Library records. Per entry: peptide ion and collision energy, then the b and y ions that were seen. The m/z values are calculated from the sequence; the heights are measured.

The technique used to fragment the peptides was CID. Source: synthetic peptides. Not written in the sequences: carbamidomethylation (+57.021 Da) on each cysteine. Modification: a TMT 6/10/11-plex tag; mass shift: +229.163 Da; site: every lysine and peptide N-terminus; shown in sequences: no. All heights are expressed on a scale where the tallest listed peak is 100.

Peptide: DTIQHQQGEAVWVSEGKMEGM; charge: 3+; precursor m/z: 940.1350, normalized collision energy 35
#1 345.197 (4) <b1+>
#2 412.727 (2) <b5++>
#3 446.245 (2) <b2+>
#4 476.756 (9) <b6++>
#5 540.785 (17) <b7++>
#6 549.262 (1) <y8++>
#7 559.329 (5) <b3+>
#8 569.296 (9) <b8++>
#9 633.817 (40) <b9++>
#10 669.336 (65) <b10++>
#11 687.387 (15) <b4+>
#12 691.836 (2) <y10++>
#13 718.870 (100) <b11++>
#14 811.910 (48) <b12++>
#15 824.446 (21) <b5+>
#16 841.410 (2) <y13++>
#17 861.444 (66) <b13++>
#18 881.442 (27) <y6+>
#19 904.960 (12) <b14++>
#20 952.505 (8) <b6+>
#21 969.481 (14) <b15++>
#22 997.992 (9) <b16++>
#23 1010.485 (13) <y7+>
#24 1066.509 (5) <y17++>
#25 1080.564 (4) <b7+>
#26 1097.517 (63) <y8+>
#27 1137.585 (1) <b8+>
#28 1176.621 (12) <b17++>
#29 1196.585 (30) <y9+>
#30 1237.604 (3) <y20++>
#31 1242.141 (2) <b18++>
#32 1266.628 (2) <b9+>
#33 1337.665 (2) <b10+>
#34 1382.665 (36) <y10+>
#35 1436.733 (5) <b11+>
#36 1481.733 (7) <y11+>
#37 1552.770 (4) <y12+>
#38 1721.881 (2) <b13+>
#39 1738.834 (2) <y14+>

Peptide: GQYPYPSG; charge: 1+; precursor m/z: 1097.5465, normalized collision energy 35
#1 415.250 (25) <b2+>
#2 423.187 (1) <y4+>
#3 520.240 (3) <y5+>
#4 578.314 (77) <b3+>
#5 675.366 (10) <b4+>
#6 683.304 (7) <y6+>
#7 811.362 (2) <y7+>
#8 838.430 (100) <b5+>
#9 935.482 (3) <b6+>
#10 1022.514 (19) <b7+>

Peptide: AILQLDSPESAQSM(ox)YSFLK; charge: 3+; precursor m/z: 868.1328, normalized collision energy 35
#1 301.207 (4) <b1+>
#2 376.276 (100) <y1+>
#3 414.291 (11) <b2+>
#4 489.360 (77) <y2+>
#5 517.283 (4) <y6++>
#6 527.375 (16) <b3+>
#7 560.799 (16) <y7++>
#8 624.828 (13) <y8++>
#9 636.428 (51) <y3+>
#10 655.434 (22) <b4+>
#11 660.347 (4) <y9++>
#12 703.863 (18) <y10++>
#13 723.460 (69) <y4+>
#14 768.518 (26) <b5+>
#15 816.911 (44) <y12++>
#16 883.545 (35) <b6+>
#17 886.524 (43) <y5+>
#18 917.940 (9) <y14++>
#19 970.577 (72) <b7+>
#20 1033.559 (23) <y6+>
#21 1038.511 (5) <y16++>
#22 1067.630 (3) <b8+>
#23 1095.053 (5) <y17++>
#24 1120.591 (43) <y7+>
#25 1151.596 (2) <y18++>
#26 1196.672 (30) <b9+>
#27 1248.650 (17) <y8+>
#28 1283.704 (11) <b10+>
#29 1319.687 (4) <y9+>
#30 1354.742 (24) <b11+>
#31 1406.719 (7) <y10+>
#32 1482.800 (24) <b12+>
#33 1535.761 (1) <y11+>
#34 1569.832 (5) <b13+>
#35 1716.868 (2) <b14+>

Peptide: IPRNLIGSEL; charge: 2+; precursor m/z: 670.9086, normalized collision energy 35
#1 343.254 (32) <b1+>
#2 412.271 (8) <b5++>
#3 468.813 (15) <b6++>
#4 497.324 (5) <b7++>
#5 499.785 (1) <y9++>
#6 518.282 (5) <y5+>
#7 540.840 (18) <b8++>
#8 596.408 (14) <b3+>
#9 605.361 (65) <b9++>
#10 710.451 (3) <b4+>
#11 823.535 (5) <b5+>
#12 936.619 (12) <b6+>
#13 993.641 (4) <b7+>
#14 998.563 (100) <y9+>
#15 1080.673 (4) <b8+>
#16 1209.715 (1) <b9+>